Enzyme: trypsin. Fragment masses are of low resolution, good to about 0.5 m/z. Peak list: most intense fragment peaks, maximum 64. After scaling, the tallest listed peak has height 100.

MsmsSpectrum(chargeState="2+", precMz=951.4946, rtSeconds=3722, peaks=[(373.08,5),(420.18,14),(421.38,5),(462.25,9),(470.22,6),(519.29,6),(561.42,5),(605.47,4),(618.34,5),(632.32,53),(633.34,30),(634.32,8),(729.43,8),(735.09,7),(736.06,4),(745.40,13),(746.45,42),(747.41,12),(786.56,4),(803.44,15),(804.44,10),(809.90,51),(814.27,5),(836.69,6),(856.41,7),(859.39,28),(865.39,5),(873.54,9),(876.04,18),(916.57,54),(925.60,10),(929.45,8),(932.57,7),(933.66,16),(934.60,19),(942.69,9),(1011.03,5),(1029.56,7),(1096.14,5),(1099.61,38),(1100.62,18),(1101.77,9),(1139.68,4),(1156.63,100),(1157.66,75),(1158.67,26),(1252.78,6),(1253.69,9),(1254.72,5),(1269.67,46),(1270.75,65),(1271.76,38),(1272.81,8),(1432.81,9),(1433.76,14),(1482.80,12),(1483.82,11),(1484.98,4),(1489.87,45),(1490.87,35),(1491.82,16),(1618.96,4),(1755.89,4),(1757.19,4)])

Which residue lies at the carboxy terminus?
Lysine, K.

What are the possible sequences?
ANVKGYLGPEQLPDC[+57.0215]LK [confident, 99%]

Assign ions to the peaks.
  1156.63 y10
  1270.75 b12
  632.32 y5
  809.90 y14^2+
  1269.67 y11
  1489.87 y13
  746.45 b7
  1271.76 b12 M+1
  1099.61 y9
  1490.87 y13 M+1
  859.39 y15^2+
  1100.62 y9 M+1
  803.44 b8
  420.18 y3
  745.40 y6
  1482.80 b14
  747.41 b7 M+1
  1483.82 b14 M+1
  804.44 b8 M+1
  1432.81 y12
  942.69 p-18^2+
  1253.69 b12-17
  873.54 y7
  729.43 b7-17
  1029.56 b10
  856.41 y7-17
  470.22 b5
  1254.72 b12-17 M+1
  1755.89 b16
  786.56 b8-17
  605.47 a6

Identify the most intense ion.
Peak at m/z 1156.63, assigned y10: the last 10 residues (GPEQLPDCLK), charge 1+.